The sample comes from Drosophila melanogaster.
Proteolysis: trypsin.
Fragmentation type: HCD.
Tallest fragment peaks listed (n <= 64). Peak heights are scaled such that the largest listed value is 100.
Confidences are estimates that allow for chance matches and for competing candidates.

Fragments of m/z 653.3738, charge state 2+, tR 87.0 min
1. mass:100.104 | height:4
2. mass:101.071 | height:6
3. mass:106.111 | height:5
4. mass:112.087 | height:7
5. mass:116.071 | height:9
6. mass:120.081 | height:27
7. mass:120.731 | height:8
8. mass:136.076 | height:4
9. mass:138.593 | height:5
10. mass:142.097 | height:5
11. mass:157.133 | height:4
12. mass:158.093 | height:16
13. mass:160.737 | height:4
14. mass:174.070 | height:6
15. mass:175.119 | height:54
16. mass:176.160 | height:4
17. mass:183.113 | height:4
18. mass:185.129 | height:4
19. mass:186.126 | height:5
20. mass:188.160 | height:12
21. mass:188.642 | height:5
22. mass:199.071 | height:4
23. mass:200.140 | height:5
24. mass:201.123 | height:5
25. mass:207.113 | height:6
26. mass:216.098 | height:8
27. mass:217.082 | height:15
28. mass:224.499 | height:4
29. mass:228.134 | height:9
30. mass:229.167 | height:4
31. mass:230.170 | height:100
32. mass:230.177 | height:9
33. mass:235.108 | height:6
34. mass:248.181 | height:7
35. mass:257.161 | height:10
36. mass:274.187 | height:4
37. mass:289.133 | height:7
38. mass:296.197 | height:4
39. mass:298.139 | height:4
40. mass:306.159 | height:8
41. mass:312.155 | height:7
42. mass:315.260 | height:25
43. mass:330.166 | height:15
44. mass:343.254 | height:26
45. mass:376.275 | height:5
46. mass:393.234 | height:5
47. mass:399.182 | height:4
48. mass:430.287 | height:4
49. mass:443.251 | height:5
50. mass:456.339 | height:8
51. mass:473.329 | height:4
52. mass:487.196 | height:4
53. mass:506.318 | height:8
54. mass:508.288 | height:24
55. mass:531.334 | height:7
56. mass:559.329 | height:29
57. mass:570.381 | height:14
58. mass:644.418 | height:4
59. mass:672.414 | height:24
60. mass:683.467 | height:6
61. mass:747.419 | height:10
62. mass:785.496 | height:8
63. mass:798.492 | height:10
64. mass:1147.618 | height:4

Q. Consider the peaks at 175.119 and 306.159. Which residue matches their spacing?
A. The distance between the peaks is 131.040, which fits the residue mass of methionine (M), 131.040.

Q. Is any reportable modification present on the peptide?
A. Yes, the peptide carries a TMT 6/10/11-plex tag on the N-terminus.

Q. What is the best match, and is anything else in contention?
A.
1) (+229.16)-LSELLSQMR (prob. 99%)

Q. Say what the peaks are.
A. cleaved tag 230.170; y1+ 175.119; b3+ 559.329; b1+ 343.254; a1+ 315.260; b4+ 672.414; y1-NH3+ 158.093; int. SEL 330.166; y6+ 747.419; y2+ 306.159; b5+ 785.496; y2-NH3+ 289.133; a3+ 531.334; Imm-R-NH3 112.087; int. SEL-H2O 312.155; Imm-Q 101.071; int. SELL 443.251; a4+ 644.418; b2+ 430.287

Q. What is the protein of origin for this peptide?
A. Probable nucleoporin Nup54 (Nup54, Q9V6B9), residues 540 to 548 (shared; other genes: 1).

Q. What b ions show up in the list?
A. b1, b2, b3, b4 and b5.

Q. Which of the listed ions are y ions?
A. y1, y2 and y6.

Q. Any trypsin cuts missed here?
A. None.